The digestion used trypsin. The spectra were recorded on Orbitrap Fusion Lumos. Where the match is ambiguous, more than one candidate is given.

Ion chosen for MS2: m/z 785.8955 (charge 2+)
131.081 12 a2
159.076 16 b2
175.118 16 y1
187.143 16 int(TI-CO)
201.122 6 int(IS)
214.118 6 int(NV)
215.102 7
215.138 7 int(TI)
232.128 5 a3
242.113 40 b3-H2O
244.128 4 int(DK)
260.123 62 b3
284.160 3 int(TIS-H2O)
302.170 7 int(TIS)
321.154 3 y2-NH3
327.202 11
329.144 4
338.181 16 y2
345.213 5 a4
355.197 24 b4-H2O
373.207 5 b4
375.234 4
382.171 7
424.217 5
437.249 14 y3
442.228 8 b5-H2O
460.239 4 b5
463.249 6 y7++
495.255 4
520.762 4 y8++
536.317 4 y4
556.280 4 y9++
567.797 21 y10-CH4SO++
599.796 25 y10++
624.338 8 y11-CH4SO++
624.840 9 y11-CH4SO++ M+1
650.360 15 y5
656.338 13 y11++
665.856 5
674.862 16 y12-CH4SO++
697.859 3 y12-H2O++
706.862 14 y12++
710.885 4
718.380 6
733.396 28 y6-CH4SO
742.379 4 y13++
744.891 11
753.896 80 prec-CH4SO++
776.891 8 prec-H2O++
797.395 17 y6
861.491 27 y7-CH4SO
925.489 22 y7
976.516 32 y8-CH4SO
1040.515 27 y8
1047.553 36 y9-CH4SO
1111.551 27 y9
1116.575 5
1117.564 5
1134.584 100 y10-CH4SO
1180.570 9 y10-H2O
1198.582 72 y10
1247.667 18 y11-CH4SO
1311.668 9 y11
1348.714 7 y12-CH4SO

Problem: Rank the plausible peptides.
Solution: SATISADKM[+15.9949]NVVYR
Estimated confidence: near certain, 99%

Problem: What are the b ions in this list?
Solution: b2, b3, b4 and b5.

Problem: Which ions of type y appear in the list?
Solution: y1, y2, y3, y4, y5, y6, y7, y8, y9, y10, y11, y12 and y13.

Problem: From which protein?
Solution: GldM (gldM, A5FIT0), residues 325 to 338.

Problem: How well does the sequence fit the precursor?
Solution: From the calculated m/z, 785.8983, an error of -3.6 ppm follows.